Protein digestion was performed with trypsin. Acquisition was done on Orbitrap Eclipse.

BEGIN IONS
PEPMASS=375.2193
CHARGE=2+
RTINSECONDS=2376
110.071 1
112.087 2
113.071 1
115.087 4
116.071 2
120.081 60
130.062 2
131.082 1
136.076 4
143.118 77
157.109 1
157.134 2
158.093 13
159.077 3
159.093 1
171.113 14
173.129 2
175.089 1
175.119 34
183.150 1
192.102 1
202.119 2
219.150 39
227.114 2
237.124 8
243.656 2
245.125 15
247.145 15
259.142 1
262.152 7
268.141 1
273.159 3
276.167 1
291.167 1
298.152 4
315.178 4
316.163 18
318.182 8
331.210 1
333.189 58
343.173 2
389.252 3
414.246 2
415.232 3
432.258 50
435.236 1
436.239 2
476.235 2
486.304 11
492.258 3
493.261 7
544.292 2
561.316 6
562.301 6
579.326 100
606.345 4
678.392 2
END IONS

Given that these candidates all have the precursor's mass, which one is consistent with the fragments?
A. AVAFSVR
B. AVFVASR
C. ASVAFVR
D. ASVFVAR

Option B. How many b and y ions match? 4 for A, 8 for B, 3 for C and 3 for D.

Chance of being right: 99%
Annotated peaks: 112.087 [imm(R-NH3)] | 120.081 [imm(F)] | 131.082 [AS-CO internal] | 143.118 [a2] | 157.109 [y1-H2O] | 158.093 [y1-NH3] | 159.077 [AS internal] | 171.113 [b2] | 175.119 [y1] | 219.150 [VF-CO internal] | 245.125 [y2-NH3] | 247.145 [VF internal] | 262.152 [y2] | 315.178 [y3-H2O] | 316.163 [y3-NH3] | 318.182 [b3] | 333.189 [y3] | 414.246 [y4-H2O] | 415.232 [y4-NH3] | 432.258 [y4] | 561.316 [y5-H2O] | 562.301 [y5-NH3] | 579.326 [y5] | 678.392 [y6]